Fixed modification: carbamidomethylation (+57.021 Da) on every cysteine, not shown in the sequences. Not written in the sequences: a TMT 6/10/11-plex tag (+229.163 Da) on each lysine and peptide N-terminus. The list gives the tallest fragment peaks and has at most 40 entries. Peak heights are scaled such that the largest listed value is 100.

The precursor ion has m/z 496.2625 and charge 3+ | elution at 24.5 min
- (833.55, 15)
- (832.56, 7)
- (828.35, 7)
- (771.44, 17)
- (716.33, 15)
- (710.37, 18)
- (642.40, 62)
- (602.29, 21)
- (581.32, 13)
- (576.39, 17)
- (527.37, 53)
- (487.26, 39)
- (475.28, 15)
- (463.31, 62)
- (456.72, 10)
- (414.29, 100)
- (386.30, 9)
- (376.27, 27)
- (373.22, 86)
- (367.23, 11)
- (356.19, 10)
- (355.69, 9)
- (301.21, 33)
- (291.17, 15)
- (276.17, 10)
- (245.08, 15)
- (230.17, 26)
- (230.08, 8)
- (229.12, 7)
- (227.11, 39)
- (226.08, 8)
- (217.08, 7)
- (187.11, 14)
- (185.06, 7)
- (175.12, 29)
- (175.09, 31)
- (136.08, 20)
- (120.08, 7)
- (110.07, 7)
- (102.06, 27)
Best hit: ALLDENDNPTR 0.99
Chemical formula: C59[13C]4H104N17[15N]O23
Theoretical neutral mass: 1485.7626 Da
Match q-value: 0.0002
Neutral mass: 1485.766 Da
Residues whose order the peaks leave open: none
Explained peaks: b2 at 414.29 | y3 at 373.22 | b4 at 642.40 | b3 at 527.37 | y4 at 487.26 | b1 at 301.21 | y1 at 175.12 | immonium E at 102.06 | tag ion at 230.17 | y5 at 602.29 | b5 at 771.44 | internal-DE at 245.08 | y6 at 716.33 | y3++ at 187.11 | y2 at 276.17 | y3-NH3 at 356.19 | a2 at 386.30 | internal-ND at 230.08 | y7-NH3 at 828.35 | internal-LD at 229.12 | internal-DE-CO at 217.08

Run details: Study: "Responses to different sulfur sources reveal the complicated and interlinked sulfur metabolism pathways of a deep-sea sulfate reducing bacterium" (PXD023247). organism=Oceanidesulfovibrio marinus. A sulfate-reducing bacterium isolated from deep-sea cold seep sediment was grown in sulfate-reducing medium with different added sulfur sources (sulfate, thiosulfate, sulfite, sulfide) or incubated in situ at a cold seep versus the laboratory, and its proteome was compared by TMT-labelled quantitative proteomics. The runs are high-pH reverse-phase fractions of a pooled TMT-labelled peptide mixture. Digested with trypsin. Mass spectrometer: Q Exactive Plus. Fragmentation method: HCD.